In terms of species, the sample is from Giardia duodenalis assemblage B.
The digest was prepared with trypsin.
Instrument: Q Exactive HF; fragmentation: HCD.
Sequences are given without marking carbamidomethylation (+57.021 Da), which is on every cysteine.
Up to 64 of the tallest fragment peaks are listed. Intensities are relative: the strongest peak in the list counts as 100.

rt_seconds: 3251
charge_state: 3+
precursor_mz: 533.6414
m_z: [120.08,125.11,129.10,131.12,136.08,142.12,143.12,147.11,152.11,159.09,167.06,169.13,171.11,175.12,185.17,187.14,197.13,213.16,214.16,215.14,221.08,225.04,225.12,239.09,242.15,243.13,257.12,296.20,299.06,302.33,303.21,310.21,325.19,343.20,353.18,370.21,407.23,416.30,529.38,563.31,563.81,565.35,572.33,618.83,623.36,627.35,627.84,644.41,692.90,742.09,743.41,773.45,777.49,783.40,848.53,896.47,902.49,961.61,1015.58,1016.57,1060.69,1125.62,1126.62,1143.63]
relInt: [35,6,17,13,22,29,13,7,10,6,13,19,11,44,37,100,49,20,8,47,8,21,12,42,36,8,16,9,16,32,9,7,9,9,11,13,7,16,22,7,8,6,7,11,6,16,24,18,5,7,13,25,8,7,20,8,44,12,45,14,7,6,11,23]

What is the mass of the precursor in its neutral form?
1597.902 Da = 3 × (m/z − 1.00728).

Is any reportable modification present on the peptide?
No modification to report.

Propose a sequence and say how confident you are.
ITLQQLEEDLLKR 99%

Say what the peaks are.
175.12  y1
187.14  a2
197.13  b2-H2O
214.16  LQ-CO internal
215.14  b2
225.12  LE-H2O internal
242.15  LQ internal
243.13  LE internal
257.12  QQ internal
303.21  y2
310.21  b3-H2O
370.21  LQQ internal
416.30  y3
529.38  y4
563.31  y9-H2O²⁺
563.81  y9-NH3²⁺
572.33  y9²⁺
627.35  y10-H2O²⁺
627.84  y10-NH3²⁺
644.41  y5
743.41  y12²⁺
773.45  y6
902.49  y7
1015.58  y8
1125.62  y9-H2O
1126.62  y9-NH3
1143.63  y9

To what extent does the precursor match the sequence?
Calculated m/z 533.6419 implies an error of -1.0 ppm.

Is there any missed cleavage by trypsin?
No cut occurred after K12, so the count is 1.